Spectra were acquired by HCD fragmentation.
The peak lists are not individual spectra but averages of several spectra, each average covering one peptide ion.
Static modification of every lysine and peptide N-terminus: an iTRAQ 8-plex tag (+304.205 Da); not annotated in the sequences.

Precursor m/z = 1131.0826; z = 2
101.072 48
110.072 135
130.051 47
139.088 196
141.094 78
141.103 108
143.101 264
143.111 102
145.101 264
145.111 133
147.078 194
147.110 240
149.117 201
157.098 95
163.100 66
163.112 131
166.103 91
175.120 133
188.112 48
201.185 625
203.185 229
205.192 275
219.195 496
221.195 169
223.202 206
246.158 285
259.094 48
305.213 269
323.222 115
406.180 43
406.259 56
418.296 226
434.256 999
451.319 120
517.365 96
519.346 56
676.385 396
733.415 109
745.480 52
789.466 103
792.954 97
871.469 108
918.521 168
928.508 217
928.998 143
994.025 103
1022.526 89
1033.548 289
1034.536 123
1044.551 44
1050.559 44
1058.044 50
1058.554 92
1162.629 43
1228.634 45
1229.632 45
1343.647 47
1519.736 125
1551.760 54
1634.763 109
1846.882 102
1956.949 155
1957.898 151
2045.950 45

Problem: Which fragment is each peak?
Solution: y1 +Q = 147.078, y4 +MGA = 406.180, y8 = 1228.634, y9 +D = 1343.647, b1 +E = 434.256, b3 +IE = 676.385, b4 +L = 789.466, b5 +E = 918.521, b6 +D = 1033.548, b7++ +K = 733.415, b9++ +FE = 871.469, b10++ +N = 928.508, b11++ +M = 994.025, b12++ +G = 1022.526, b13++ +A = 1058.044, y1-NH3 = 130.051, a1 = 406.259, a2 = 519.346, Imm-Q = 101.072, intact tag = 305.213, b10++ 13C = 928.998, b6 13C = 1034.536, b13++ 13C = 1058.554, y8 13C = 1229.632

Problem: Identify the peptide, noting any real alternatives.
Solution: EIELEDKFENMGAQ, 99%

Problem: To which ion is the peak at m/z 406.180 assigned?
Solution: Peak at m/z 406.180, assigned y4: the last 4 residues (MGAQ), charge 1+.

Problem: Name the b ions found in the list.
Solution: b1, b3, b4, b5, b6, b7, b9, b10, b11, b12 and b13.